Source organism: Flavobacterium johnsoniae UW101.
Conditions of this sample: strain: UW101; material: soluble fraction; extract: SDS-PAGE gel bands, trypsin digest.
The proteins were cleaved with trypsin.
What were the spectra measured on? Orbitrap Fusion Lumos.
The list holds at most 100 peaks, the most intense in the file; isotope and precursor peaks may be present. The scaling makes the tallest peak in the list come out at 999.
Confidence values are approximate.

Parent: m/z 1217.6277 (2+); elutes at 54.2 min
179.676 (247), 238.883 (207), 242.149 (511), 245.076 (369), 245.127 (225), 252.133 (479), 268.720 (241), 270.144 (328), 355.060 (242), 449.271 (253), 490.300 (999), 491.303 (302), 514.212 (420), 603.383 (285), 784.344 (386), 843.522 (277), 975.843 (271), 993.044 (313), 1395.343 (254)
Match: [+42.0106]-NIDEAQASPLAQQLFYLPFVK
Est. probability: 40%
Lower-ranked matches: something unlisted (prob. 60%)
Neutral mass: 2433.241 Da
Labelled peaks: 242.149 -> a2 | 245.076 -> internal-DE | 245.127 -> internal-PF | 252.133 -> b2-H2O | 270.144 -> b2 | 490.300 -> y4 | 491.303 -> y4 M+1 | 514.212 -> b4 | 603.383 -> y5 | 784.344 -> b7